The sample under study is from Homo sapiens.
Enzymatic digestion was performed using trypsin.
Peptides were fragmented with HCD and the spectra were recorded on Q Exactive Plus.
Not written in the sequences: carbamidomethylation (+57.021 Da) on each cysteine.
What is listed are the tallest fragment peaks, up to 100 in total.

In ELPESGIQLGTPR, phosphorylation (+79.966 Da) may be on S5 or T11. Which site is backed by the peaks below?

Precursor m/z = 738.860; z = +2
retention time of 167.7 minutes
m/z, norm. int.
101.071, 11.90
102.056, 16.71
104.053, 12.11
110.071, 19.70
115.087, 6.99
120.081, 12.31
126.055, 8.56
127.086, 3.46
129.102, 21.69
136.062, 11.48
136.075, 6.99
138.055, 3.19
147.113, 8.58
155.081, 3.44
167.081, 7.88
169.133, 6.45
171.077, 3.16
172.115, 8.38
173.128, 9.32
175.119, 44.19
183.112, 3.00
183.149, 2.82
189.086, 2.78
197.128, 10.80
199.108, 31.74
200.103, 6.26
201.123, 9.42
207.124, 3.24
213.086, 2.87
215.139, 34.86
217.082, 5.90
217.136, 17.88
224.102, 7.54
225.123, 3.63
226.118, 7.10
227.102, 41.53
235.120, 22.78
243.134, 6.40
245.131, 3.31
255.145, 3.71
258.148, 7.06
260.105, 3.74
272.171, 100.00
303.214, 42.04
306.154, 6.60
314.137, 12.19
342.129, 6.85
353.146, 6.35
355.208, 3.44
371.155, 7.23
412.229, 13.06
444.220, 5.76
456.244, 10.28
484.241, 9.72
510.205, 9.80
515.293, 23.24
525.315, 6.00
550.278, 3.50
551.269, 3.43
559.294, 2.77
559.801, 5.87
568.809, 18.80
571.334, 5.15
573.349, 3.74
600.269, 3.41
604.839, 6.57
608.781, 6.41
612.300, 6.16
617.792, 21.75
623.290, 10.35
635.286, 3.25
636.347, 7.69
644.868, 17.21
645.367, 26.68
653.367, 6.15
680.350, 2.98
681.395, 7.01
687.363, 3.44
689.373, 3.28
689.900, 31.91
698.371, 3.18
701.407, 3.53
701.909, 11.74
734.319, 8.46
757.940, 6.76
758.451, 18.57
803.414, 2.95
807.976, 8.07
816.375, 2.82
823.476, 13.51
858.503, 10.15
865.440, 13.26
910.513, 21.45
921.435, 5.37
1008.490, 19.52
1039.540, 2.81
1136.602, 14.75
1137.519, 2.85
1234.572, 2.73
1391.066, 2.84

Modified at T11: ELPESGIQLGT[Phospho]PR. y4 at 510.205 and y5 at 623.290 can be explained by T11 but not by S5.

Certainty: 99%
Labelled peaks:
101.07,immonium Q
102.06,a1
175.12,y1
215.14,a2
225.12,b2-H2O
243.13,b2
255.15,y2-NH3
272.17,y2
314.14,int(PES)
355.21,y3-H3PO4
371.16,int(PESG)
412.23,y4-H3PO4
484.24,int(PESGI)
510.21,y4
525.32,y5-H3PO4
568.81,y11-H3PO4++
608.78,y11-H2O++
612.30,int(PESGIQ)
617.79,y11++
623.29,y5
653.37,y6-H3PO4
734.32,y6-NH3
823.48,y8-H3PO4
910.51,y9-H3PO4
1008.49,y9
1039.54,y10-H3PO4
1136.60,y11-H3PO4
1137.52,y10
1234.57,y11